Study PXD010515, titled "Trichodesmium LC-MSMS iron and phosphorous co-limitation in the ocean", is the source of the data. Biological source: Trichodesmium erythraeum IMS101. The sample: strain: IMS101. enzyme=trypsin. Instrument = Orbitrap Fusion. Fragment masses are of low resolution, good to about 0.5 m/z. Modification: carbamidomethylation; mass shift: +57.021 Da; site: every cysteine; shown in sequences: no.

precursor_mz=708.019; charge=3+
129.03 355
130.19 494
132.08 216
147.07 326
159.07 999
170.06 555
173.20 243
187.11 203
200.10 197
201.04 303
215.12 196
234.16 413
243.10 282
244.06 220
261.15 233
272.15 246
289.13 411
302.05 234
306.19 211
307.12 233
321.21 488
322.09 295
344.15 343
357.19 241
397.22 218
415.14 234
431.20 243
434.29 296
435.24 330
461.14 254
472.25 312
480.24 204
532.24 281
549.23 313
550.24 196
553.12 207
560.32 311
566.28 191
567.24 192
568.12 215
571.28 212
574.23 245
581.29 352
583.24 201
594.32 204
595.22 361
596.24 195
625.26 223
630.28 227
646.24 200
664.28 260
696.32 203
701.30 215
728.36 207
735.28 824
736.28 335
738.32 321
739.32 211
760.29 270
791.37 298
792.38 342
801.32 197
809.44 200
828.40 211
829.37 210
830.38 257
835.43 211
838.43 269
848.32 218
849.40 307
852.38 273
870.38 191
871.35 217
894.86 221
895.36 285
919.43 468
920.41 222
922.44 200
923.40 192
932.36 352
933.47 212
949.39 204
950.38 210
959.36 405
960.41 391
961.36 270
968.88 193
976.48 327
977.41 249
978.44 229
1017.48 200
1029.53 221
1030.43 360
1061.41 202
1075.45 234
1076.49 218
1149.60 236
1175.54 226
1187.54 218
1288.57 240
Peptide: WFDERLEVQALADDISSK (very high)
Monoisotopic mass: 2121.0378 Da
Intensity explained: 28%
Bonds covered: 12 of 17
Organism: Trichodesmium erythraeum
Observed mass: 2121.035 Da
Explained peaks: 147.07 (y1); 234.16 (y2); 321.21 (y3); 434.29 (y4); 549.23 (y5); 664.28 (y6); 735.28 (y7); 848.32 (y8); 919.43 (y9); 574.23 (y11 2+); 894.86 (y16 2+); 976.48 (b7); 1075.45 (b8); 129.03 (y1-H2O); 532.24 (y5-NH3); 306.19 (a2); 646.24 (y6-H2O or y17 3+); 830.38 (b6-NH3 or y8-H2O); 159.07 (W immonium); 736.28 (y7 isotope); 920.41 (y9 isotope); 977.41 (b7 isotope)